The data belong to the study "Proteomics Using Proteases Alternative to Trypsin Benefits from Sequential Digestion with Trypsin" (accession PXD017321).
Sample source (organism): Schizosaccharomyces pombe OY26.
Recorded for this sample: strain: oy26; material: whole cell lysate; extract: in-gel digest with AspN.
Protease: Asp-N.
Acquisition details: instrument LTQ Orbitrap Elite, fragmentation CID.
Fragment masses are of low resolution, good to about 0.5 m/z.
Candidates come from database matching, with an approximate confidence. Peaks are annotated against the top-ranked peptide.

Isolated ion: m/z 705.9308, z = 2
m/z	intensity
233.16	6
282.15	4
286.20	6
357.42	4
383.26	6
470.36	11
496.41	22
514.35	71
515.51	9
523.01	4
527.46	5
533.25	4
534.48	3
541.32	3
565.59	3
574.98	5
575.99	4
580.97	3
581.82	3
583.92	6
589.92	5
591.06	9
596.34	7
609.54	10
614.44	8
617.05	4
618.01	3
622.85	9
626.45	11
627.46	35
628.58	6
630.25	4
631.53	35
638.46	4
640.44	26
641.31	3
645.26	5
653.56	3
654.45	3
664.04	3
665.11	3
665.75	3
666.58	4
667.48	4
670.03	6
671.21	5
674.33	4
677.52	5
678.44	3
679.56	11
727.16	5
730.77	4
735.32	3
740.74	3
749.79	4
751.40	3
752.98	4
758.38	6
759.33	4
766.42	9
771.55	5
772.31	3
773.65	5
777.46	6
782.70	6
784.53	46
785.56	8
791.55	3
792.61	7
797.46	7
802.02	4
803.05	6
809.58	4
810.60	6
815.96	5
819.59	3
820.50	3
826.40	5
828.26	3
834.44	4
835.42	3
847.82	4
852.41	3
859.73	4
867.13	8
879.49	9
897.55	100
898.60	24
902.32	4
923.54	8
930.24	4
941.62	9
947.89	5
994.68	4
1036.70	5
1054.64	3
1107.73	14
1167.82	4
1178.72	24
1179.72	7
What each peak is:
| m/z | ion |
|---|---|
| 897.55 | b9 |
| 514.35 | y5 |
| 784.53 | b8 |
| 631.53 | b13-H2O^2 |
| 627.46 | y6 |
| 640.44 | b13^2 |
| 1178.72 | b12 |
| 898.60 | b9+i |
| 496.41 | y5-H2O |
| 1107.73 | b11 |
| 470.36 | b4 |
| 609.54 | y6-H2O |
| 515.51 | y5+i |
| 941.62 | y10 |
| 766.42 | b8-H2O |
| 879.49 | b9-H2O |
| 785.56 | b8+i |
| 614.44 | b6 |
| 1179.72 | b12+i |
| 596.34 | b6-H2O |
| 797.46 | y8 |
| 286.20 | y3-H2O |
| 233.16 | y2 |
| 628.58 | y6+i |
| 527.46 | b5 |
| 1036.70 | y11-H2O |
| 1167.82 | y12 |
| 994.68 | b10 |
| 1054.64 | y11 |
Best hit: DKLLGSAVLPLATL
Reliability: 0.99
Lower-ranked matches: none in contention
Modifications: none
Calculated mass: 1409.8494 Da
Bond coverage: 11 of 13
Taxon: Schizosaccharomyces pombe
Observed mass: 1409.847 Da